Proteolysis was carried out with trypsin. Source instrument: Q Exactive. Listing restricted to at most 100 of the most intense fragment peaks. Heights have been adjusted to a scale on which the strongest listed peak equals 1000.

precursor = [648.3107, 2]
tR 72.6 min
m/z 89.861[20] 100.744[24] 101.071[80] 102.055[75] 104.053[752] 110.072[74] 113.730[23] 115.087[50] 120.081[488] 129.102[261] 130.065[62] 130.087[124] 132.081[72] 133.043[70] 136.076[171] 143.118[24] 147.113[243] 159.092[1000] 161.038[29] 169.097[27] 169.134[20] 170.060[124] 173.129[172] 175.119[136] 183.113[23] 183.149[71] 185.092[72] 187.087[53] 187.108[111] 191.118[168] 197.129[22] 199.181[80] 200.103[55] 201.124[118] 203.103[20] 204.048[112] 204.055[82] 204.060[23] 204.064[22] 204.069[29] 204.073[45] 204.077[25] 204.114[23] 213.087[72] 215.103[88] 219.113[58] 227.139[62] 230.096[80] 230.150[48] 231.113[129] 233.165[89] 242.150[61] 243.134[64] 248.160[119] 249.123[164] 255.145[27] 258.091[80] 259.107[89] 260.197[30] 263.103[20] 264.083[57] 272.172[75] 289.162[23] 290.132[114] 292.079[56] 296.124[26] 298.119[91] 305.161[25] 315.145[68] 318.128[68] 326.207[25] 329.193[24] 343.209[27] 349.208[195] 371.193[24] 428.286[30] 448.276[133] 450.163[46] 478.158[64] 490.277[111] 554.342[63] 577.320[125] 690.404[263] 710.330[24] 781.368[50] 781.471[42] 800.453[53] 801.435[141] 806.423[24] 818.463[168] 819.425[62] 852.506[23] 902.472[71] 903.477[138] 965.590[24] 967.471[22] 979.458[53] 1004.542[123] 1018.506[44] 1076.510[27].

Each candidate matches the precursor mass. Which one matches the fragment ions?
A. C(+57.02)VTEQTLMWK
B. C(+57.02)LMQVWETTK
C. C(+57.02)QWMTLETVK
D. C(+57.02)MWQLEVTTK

Select D (C(+57.02)MWQLEVTTK).

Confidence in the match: 0.99
Peak assignments: y1 147.113, y2 248.160, y3 349.208, y4 448.276, y5 577.320, y5++ 289.162, y6 690.404, y7 818.463, y8 1004.542, b2 292.079, b3 478.158, y1-H2O 129.102, y1-NH3 130.087, y2-H2O 230.150, y7-H2O 800.453, y7-NH3 801.435, a1 133.043, a2 264.083, a3 450.163, internal VT-CO 173.129, internal VT-H2O 183.113, internal TT-H2O 185.092, internal VT 201.124, internal TT 203.103, internal QL 242.150, internal LE 243.134, internal MW-CO 290.132, internal WQ 315.145, internal MW 318.128, internal QLE 371.193, imm. Q 101.071, imm. E 102.055, imm. M 104.053, imm. W 159.092